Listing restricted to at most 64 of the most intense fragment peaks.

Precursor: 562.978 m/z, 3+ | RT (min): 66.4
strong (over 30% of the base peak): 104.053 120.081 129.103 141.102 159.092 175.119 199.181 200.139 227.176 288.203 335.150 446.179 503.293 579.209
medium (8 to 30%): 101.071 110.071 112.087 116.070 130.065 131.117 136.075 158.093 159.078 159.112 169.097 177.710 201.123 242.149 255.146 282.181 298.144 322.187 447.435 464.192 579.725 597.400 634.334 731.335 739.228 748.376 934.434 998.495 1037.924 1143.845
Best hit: LLLQSVVDANMNTLR [99%]
Mods: none; Monoisotopic mass: 1685.9134 Da; Cleavages seen: 7 of 14; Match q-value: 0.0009; Species: Homo sapiens; Stretches of unproven order: L3-V7, D8-A9, N12-T13
Assignments: imm(Q) = 101.071, imm(M) = 104.053, imm(R-NH3) = 112.087, y1-NH3 = 158.093, y1 = 175.119, a2 = 199.181, b2 = 227.176, y2 = 288.203, y4 = 503.293, y5 = 634.334, y6 = 748.376, y8 = 934.434

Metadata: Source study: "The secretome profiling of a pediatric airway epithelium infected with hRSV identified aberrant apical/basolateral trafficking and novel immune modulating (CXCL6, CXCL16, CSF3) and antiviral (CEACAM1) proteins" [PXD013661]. This sample is of Homo sapiens origin. The sample: material: well-differentiated pediatric bronchial epithelial cell culture secretome; time: 96 hours post-infection. The protease here was trypsin. MS/MS on Q Exactive, fragmentation by HCD.